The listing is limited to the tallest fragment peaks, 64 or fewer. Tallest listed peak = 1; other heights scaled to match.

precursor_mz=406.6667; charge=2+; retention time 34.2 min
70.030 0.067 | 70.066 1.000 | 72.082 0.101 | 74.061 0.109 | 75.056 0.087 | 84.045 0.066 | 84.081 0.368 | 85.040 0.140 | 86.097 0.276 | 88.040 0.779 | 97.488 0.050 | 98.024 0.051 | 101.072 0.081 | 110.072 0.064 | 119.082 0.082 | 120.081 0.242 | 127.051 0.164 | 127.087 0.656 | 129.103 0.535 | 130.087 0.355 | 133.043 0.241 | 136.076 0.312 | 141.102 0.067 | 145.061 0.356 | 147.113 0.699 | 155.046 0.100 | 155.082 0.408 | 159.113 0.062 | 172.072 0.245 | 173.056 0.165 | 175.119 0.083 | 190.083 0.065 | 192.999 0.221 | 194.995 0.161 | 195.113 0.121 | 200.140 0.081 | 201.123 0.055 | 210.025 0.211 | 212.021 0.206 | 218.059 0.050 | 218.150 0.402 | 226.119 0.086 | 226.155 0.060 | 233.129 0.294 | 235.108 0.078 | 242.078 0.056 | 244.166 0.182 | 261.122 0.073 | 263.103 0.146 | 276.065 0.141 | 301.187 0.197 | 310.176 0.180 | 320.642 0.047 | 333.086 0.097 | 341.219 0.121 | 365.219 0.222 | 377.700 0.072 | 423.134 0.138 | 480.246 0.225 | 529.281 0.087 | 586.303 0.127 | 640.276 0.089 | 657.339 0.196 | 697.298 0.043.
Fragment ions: 147.113 = y1 +K, 218.150 = y2 +A, 365.219 = y3 +F, 480.246 = y4 +D, 640.276 = y5 +C(+57.02), 320.642 = y5++, 697.298 = y6 +G, 173.056 = b2 +DG, 333.086 = b3 +C(+57.02), 129.103 = y1-H2O, 130.087 = y1-NH3, 200.140 = y2-H2O, 201.123 = y2-NH3, 155.046 = b2-H2O, 88.040 = a1, 145.061 = a2, 423.134 = internal-C(+57.02)DF, 84.081 = imm(K-NH3), 120.081 = imm(F), 133.043 = imm(C(cam))
Best match: DGC(+57.02)DFAK (confidence 99%)
PTMs: carbamidomethylation on C3
Chemical formula: C33H49N9O13S
Monoisotopic mass: 811.3171 Da
Backbone bonds with an ion: 6 of 6
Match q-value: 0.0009
Observed mass: 811.319 Da

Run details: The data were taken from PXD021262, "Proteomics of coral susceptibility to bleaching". Proteins were proteolysed with trypsin. Precursors were fragmented using HCD; instrument: Q Exactive.